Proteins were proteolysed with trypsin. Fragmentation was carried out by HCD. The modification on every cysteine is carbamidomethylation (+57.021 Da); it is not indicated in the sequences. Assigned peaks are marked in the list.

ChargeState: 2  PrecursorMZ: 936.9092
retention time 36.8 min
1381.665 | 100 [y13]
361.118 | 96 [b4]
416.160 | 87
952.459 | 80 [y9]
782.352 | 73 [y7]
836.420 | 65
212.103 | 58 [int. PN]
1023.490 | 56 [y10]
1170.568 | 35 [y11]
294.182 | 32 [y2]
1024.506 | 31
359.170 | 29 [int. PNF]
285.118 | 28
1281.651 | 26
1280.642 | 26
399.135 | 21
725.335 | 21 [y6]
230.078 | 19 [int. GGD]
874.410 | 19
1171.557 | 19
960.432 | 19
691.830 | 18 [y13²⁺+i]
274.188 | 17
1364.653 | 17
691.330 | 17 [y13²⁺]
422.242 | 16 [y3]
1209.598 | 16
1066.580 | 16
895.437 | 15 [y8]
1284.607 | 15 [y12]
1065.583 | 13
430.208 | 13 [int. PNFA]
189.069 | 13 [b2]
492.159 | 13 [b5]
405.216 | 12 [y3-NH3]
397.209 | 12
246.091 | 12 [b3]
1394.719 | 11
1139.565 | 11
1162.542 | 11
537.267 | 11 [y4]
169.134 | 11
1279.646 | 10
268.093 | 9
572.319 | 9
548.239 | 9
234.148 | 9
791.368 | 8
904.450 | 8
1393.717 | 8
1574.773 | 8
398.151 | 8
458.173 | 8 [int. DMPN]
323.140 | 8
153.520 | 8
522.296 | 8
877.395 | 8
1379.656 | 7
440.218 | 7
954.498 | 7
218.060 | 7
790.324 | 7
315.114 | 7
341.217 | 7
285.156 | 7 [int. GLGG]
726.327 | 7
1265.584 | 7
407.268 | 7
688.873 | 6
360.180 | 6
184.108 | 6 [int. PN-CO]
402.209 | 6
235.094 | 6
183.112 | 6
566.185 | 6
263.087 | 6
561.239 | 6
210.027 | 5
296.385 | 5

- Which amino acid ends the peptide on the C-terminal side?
  Lysine, written K.

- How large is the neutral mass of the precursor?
  (m/z − 1.00728) × 2 = 1871.804 Da.

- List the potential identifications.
  MGGDMPNFAGLGGMDQFK [99%]